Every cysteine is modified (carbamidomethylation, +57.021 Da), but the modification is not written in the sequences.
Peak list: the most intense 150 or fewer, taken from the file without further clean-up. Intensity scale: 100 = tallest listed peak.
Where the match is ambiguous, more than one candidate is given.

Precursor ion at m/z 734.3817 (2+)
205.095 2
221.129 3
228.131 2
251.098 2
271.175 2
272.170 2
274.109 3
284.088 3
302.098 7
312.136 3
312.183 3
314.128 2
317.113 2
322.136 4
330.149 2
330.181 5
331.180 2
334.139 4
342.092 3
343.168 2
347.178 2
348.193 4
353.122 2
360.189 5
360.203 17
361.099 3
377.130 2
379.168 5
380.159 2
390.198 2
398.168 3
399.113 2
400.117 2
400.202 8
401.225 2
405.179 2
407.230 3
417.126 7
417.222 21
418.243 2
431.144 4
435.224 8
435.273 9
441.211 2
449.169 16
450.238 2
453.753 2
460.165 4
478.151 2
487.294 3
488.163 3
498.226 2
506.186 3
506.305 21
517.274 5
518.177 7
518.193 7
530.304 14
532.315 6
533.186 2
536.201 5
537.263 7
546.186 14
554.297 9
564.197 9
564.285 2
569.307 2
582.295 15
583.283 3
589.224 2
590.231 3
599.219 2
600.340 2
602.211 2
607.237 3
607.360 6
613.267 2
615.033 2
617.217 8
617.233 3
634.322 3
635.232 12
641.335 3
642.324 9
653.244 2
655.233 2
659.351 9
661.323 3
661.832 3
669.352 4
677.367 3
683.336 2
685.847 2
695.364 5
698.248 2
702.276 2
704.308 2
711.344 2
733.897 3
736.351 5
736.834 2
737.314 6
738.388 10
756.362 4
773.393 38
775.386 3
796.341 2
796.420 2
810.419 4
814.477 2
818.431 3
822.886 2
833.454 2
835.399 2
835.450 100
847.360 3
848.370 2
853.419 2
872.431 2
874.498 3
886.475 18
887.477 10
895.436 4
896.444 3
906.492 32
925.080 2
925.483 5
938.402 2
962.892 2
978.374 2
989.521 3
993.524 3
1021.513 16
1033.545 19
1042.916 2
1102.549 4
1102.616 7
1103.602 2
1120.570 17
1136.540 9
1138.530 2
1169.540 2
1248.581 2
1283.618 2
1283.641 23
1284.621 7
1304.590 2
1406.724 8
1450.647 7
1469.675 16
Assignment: IAYSFLNELGGQR
Confidence: very strong
Chemical formula: C66H102N18O20
Cleavages seen: 9 of 12
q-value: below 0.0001
Protein: TonB-dependent outer membrane receptor (CCNA_02792, A0A0H3CBJ1)
Location: 493-505
Precursor neutral mass: 1466.749 Da
Residues whose order the peaks leave open: I1-A2, G11-R13
Assigned peaks:
330.181 y6++
343.168 y3-NH3+
348.193 b3+
360.203 y3+
400.202 y4-NH3+
407.230 a4+
417.222 y4+
435.224 b4+
517.274 y9++
530.304 y5+
554.297 a5+
564.285 b5-H2O+
582.295 b5+
641.335 y6-H2O+
642.324 y11++
659.351 y6+
677.367 b6-H2O+
695.364 b6+
756.362 y7-NH3+
773.393 y7+
886.475 y8+
887.477 y8+ isotope
1033.545 y9+
1102.549 y10-H2O+
1120.570 y10+
1283.641 y11+
Probable second peptide in the scan: FGEDDAPMTAFIR/2 at m/z 735.34, with b3+ 334.139, y3+ 435.273, b4+ 449.169, b5+ 564.197, y5+ 607.360, b6+ 635.232, y7+ 835.450, y8+ 906.492, y9+ 1021.513, y10+ 1136.540

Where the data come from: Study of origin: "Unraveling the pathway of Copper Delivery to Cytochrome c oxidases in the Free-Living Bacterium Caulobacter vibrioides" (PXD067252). Sampled organism(s): Caulobacter vibrioides NA1000. The proteins underwent trypsin digestion. MS instrument: timsTOF Pro.